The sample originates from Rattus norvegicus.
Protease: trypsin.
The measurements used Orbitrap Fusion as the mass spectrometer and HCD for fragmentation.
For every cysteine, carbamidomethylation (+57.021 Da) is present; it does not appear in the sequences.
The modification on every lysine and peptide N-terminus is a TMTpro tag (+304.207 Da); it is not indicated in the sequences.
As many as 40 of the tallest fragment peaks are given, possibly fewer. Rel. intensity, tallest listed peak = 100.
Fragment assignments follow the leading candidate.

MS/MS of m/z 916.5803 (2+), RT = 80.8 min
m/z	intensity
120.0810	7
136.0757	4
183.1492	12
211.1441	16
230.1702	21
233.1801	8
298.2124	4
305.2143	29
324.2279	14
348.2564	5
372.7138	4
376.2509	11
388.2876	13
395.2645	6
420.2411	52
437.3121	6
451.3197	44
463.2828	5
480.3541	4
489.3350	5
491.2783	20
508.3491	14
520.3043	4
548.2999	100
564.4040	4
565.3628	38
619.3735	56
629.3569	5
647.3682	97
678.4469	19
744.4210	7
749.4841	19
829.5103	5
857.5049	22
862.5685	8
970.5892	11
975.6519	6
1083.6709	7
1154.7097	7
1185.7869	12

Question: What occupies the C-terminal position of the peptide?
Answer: The residue is lysine (K).

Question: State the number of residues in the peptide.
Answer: Its length is 12 residues.

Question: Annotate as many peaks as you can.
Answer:
int(PI-CO)	183.1492
int(PI)	211.1441
int(ILA)	298.2124
cleaved tag	305.2143
int(PII)	324.2279
b1	420.2411
int(PIIL)	437.3121
y1	451.3197
a2	463.2828
b2	491.2783
int(PIILA)	508.3491
a3	520.3043
b3	548.2999
y2	565.3628
a4	619.3735
b4-H2O	629.3569
b4	647.3682
y3	678.4469
b5	744.4210
y4	749.4841
a6	829.5103
b6	857.5049
y5	862.5685
b7	970.5892
y6	975.6519
b8	1083.6709
b9	1154.7097
y8	1185.7869

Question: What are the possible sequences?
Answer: DAGVPIILAINK
Confidence in the match: confident, 99%

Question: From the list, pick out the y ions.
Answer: y1, y2, y3, y4, y5, y6 and y8.

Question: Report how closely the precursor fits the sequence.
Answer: +1.8 ppm, based on a calculated m/z of 916.5787.

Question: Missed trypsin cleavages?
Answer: It has none.